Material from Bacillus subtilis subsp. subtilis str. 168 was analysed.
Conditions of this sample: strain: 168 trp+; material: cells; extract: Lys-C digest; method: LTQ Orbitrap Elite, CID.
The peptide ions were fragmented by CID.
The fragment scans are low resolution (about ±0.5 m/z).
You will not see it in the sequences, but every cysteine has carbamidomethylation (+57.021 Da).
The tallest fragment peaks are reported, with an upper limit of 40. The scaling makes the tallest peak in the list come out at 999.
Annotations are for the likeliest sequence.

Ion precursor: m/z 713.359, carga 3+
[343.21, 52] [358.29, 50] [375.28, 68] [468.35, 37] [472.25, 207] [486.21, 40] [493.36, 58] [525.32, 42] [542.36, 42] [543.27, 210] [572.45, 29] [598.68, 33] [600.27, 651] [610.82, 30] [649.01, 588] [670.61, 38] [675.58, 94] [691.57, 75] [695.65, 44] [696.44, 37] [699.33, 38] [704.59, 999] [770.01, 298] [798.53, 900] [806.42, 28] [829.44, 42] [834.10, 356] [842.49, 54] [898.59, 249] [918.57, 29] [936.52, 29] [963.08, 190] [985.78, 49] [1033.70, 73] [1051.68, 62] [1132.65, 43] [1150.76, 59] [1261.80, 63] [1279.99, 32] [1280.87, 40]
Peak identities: 375.28 (y3 +VEK), 829.44 (y7), 493.36 (y8++ +R), 649.01 (y11++ +PVD), 770.01 (y13++ +IE), 798.53 (y14++ +G), 834.10 (y15++ +A), 898.59 (y16++ +E), 963.08 (y17++ +E), 675.58 (y18+++ +V), 343.21 (b3 +[Carbamyl]-AVE), 472.25 (b4 +E), 543.27 (b5 +A), 600.27 (b6 +G), 842.49 (b8 +IE), 525.32 (b5-H2O)
Putative IDs: {"[Carbamyl]-AVEEAGIEPVDRPEIDVEK": "high"}
Calculated monoisotopic mass: 2137.0539 Da; Matched intensity: 67%; Backbone bonds with an ion: 10 of 18; Species: Bacillus subtilis; Precursor neutral mass: 2137.055 Da; Stretches of unproven order: I7-E8, P9-D11, P13-D16, V17-K19